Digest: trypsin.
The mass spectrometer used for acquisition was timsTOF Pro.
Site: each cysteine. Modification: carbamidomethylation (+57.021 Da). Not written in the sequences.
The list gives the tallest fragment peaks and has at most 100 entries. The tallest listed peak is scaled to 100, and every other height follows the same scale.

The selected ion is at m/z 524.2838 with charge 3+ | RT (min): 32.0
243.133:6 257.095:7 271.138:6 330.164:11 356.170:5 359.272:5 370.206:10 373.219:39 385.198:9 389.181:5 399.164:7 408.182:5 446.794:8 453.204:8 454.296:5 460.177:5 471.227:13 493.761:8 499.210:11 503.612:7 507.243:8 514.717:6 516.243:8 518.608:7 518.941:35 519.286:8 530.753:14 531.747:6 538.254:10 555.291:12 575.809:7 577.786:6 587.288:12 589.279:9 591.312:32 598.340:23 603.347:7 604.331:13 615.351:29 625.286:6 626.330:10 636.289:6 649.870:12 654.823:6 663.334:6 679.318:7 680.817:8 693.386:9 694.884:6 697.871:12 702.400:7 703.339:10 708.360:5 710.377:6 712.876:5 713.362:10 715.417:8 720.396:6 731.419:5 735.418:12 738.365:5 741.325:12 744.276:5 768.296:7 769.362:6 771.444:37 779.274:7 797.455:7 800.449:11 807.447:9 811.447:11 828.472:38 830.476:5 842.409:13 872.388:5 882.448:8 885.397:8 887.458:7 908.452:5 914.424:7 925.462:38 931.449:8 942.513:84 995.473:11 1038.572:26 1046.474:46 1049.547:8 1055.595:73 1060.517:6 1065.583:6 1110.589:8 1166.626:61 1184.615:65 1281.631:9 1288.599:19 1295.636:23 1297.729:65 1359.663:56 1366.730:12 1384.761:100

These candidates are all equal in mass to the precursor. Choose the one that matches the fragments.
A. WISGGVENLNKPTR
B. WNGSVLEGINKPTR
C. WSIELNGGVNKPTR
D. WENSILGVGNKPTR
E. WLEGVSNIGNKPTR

The answer is WSIELNGGVNKPTR, option C. How many b and y ions does each candidate match? 4 for A, 3 for B, 10 for C, 5 for D and 3 for E.

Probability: 0.99
Explained peaks: 1384.761 is y(13), 942.513 is y(9), 1055.595 is y(10), 1184.615 is y(11), 1297.729 is y(12), 1166.626 is y(11)-H2O, 373.219 is y(3), 828.472 is y(8), 771.444 is y(7), 591.312 is b(11)-NH3(2+), 615.351 is y(5), 1038.572 is y(10)-NH3, 598.340 is y(5)-NH3, 1366.730 is y(13)-H2O, 330.164 is internal-SIE, 811.447 is y(8)-NH3, 516.243 is b(4), 519.286 is y(10)-H2O(2+), 518.608 is parent-NH3(3+), 243.133 is internal-IE, 271.138 is internal-GVN